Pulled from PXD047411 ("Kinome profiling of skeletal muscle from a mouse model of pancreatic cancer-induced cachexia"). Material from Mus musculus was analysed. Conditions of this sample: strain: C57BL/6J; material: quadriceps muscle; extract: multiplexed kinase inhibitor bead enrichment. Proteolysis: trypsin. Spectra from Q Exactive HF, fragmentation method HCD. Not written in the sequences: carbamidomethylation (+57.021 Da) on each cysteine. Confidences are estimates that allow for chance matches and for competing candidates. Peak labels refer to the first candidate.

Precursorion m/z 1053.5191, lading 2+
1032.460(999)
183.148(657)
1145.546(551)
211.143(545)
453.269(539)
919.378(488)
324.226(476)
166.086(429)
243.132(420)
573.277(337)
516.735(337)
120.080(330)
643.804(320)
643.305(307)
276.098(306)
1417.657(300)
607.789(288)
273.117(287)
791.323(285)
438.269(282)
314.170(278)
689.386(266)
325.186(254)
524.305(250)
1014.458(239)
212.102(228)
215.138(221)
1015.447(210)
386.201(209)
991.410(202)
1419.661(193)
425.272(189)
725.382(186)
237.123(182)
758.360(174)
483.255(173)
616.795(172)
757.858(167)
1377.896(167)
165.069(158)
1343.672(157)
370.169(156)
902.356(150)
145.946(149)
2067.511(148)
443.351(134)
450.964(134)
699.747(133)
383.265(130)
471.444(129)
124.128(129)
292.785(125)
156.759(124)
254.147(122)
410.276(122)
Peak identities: imm F (120.080), y1 (166.086), b2-64 (212.102), y2 (237.123), int(SAN) (273.117), b2 (276.098), int(LEA) (314.170), int(PLL) (324.226), int(NPL) (325.186), b4-64 (370.169), int(ISAN) (386.201), int(NPLL) (438.269), int(PLLE) (453.269), b5-64 (483.255), int(PLLEA) (524.305), y6 (689.386), b7 (791.323), b8-17 (902.356), b8 (919.378), b9-18 (1014.458), b9 (1032.460), b10 (1145.546), b13 (1417.657)
Ranked matches:
* M(ox)QGTLEDQIISANPLLEAF	fairly high, 90%
Theoretical neutral mass: 2105.0351 Da
Intensity explained: 52%
Specificity: one end was not made by the enzyme